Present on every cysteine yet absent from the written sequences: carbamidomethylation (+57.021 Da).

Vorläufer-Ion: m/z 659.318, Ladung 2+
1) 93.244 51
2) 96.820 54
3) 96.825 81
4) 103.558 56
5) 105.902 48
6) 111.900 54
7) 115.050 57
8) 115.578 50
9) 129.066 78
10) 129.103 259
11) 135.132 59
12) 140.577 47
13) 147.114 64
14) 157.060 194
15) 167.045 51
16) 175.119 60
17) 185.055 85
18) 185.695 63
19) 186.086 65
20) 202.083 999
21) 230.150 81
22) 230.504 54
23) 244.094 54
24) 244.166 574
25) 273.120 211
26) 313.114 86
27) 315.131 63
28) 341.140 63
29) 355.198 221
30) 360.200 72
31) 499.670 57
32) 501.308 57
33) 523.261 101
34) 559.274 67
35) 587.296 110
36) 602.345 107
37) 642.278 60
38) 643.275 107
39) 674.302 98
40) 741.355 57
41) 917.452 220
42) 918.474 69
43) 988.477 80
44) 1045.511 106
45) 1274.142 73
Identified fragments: 147.114 (y1 +K), 244.166 (y2 +P), 501.308 (y4 +KE), 602.345 (y5 +T), 917.452 (y8 +DAE), 988.477 (y9 +A), 1045.511 (y10 +G), 523.261 (y10^2), 202.083 (b2 +SN), 273.120 (b3 +A), 129.103 (y1-18), 355.198 (y3-18), 185.055 (b2-17), 313.114 (b4-17), 129.066 (int. AG), 186.086 (int. NA), 230.150 (int. TK), 244.094 (int. GAD), 315.131 (int. AGAD)
Best candidate: SNAGADAETKEPK [very strong]
Formula: C53H88N16O23
Backbone bonds with an ion: 8 of 12
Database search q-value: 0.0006
Protein: Acrosomal protein KIAA1210 (KIAA1210, Q9ULL0)
Location: 1602-1614
Protein's organism: Homo sapiens
Precursor neutral mass: 1316.621 Da

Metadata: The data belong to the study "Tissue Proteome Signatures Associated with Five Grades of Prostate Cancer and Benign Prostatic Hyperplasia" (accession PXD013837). The sample was taken from Homo sapiens. Label-free proteomics profiled prostate tissues from prostate cancer patients across five Gleason-based grades relative to benign prostatic hyperplasia to find proteins that separate low and high grade disease. This deposit contains only the five benign prostatic hyperplasia tissues. Experimental condition: material: prostate tissue; clinical group: benign prostatic hyperplasia. The protein sample was treated with trypsin for digestion. The mass spectrometer used was Q Exactive, with HCD as the fragmentation method.